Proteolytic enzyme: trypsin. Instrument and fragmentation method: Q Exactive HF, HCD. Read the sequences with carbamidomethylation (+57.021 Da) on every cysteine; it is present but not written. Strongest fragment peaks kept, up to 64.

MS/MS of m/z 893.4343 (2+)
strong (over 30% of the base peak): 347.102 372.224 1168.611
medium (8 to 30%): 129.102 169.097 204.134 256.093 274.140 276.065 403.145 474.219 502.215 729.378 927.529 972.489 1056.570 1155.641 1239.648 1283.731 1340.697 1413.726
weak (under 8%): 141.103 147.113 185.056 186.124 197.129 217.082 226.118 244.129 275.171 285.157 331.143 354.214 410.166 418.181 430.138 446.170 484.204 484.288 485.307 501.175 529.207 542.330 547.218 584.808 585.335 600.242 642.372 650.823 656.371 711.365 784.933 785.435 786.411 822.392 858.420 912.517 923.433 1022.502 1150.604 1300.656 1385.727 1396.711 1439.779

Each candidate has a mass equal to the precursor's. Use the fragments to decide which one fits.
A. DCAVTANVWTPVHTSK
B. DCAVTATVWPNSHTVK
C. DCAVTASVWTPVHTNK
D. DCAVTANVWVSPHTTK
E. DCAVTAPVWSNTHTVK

Final answer: E, DCAVTAPVWSNTHTVK.

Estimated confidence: almost certain
Marked peaks: y1-H2O at 129.102, y1 at 147.113, b2 at 276.065, int(CAV) at 331.143, b3 at 347.102, b4 at 446.170, y4 at 484.288, b5-H2O at 529.207, b5 at 547.218, y10++ at 584.808, y5 at 585.335, b6-H2O at 600.242, y7 at 786.411, y8 at 972.489, y10-H2O at 1150.604, y10 at 1168.611, y11 at 1239.648, y12 at 1340.697